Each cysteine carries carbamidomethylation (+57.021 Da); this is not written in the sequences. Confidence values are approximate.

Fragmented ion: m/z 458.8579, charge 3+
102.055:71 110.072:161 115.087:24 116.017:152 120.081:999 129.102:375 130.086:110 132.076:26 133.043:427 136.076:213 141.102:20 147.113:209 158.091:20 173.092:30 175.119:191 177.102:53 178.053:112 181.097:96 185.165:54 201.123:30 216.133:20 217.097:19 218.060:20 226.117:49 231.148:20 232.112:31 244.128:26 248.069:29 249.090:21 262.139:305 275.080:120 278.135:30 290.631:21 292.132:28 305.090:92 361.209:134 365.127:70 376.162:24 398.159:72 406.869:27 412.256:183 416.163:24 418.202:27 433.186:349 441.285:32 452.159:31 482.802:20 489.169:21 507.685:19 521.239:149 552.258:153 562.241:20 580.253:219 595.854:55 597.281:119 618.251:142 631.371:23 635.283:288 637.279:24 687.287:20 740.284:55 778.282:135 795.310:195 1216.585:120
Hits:
1) KSCGFCNCVDK, 99%
Chemical formula: C54H87N17O19S3 | Theoretical neutral mass: 1373.5526 Da | Bond coverage: 9 of 10 | Source protein: ShKT domain-containing protein (NEMVEDRAFT_v1g238243, A7RH73) | Position in protein: 59-69 | Order taken from the database: K1-S2
Labelled peaks:
- 147.113: y1
- 262.139: y2
- 361.209: y3
- 521.239: y4
- 635.283: y5
- 795.310: y6
- 398.159: y6²⁺
- 216.133: b2
- 376.162: b3
- 433.186: b4
- 217.097: b4²⁺
- 580.253: b5
- 290.631: b5²⁺
- 740.284: b6
- 507.685: b8²⁺
- 129.102: y1-H2O
- 130.086: y1-NH3
- 244.128: y2-H2O
- 618.251: y5-NH3
- 778.282: y6-NH3
- 416.163: b4-NH3
- 562.241: b5-H2O
- 552.258: a5
- 218.060: internal-CG
- 248.069: internal-SC
- 275.080: internal-CN
- 305.090: internal-SCG
- 365.127: internal-CGF
- 452.159: internal-SCGF
- 120.081: imm F
- 133.043: imm C(cam)

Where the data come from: The sample was obtained from Nematostella vectensis. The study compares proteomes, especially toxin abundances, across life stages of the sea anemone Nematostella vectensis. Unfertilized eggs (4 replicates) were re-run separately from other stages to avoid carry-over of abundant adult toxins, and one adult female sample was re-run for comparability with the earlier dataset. Digestion of the proteins employed trypsin. Instrument of acquisition: Q Exactive. The software merged each recognised isotope cluster into one peak at charge 1.